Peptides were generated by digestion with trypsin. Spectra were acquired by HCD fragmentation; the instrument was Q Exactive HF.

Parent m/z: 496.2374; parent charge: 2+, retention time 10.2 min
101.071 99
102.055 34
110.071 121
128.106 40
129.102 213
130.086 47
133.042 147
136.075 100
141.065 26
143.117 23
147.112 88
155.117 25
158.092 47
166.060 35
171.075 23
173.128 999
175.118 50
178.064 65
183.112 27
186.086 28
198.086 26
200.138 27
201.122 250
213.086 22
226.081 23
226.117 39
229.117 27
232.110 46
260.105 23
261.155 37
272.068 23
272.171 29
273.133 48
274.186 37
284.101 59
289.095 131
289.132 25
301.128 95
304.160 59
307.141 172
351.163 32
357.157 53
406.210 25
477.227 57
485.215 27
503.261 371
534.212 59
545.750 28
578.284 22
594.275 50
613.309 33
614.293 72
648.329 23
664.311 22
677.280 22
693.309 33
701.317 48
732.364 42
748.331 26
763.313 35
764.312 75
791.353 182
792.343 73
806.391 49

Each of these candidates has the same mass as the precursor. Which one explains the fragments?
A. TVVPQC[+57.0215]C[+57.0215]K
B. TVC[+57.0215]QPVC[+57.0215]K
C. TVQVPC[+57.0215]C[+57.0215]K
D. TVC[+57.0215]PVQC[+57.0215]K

B fits best.

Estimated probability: 99%
Peak annotations: 101.07 [imm. Q]; 129.10 [y1-H2O]; 130.09 [y1-NH3]; 133.04 [imm. C(cam)]; 147.11 [y1]; 173.13 [a2]; 183.11 [b2-H2O]; 201.12 [b2]; 226.12 [int. QP]; 232.11 [int. VC[+57.0215]-CO]; 260.11 [int. VC[+57.0215]]; 289.10 [int. C[+57.0215]Q]; 289.13 [y2-H2O]; 307.14 [y2]; 357.16 [int. PVC[+57.0215]]; 406.21 [y3]; 485.22 [int. VC[+57.0215]QP]; 503.26 [y4]; 614.29 [y5-NH3]; 791.35 [y6]